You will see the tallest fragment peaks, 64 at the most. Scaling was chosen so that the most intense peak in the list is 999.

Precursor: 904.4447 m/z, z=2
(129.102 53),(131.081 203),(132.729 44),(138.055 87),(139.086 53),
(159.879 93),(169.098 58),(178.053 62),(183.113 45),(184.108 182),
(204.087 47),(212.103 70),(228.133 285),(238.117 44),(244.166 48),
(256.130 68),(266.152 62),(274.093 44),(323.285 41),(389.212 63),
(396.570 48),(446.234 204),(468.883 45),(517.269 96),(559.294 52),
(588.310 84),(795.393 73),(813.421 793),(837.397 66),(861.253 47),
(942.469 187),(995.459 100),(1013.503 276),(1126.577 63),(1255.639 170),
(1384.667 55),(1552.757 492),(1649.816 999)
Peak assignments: {"y17": 1649.82, "y9": 813.42, "y16": 1552.76, "a2": 228.13, "y11": 1013.50, "y5": 446.23, "a1": 131.08, "y10": 942.47, "y13": 1255.64, "b9": 995.46, "y6": 517.27, "y7": 588.31, "b7": 795.39, "b2": 256.13, "y4": 389.21, "y12": 1126.58, "internal PPA": 266.15, "internal PA": 169.10, "y14": 1384.67, "y1-H2O": 129.10, "b2-H2O": 238.12}
Match: [Carbamidomethyl]-TPPAEELAEPQAAGGGQK
Assignment confidence: more likely than not, 75%
Neutral mass: 1806.875 Da

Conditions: The origin of the sample is Homo sapiens. Experimental condition: material: cerebrospinal fluid. Digested with trypsin. Mass spectrometer used: Q Exactive. The peak lists were processed by MaxQuant, which moves fragments of known charge to their 1+ m/z.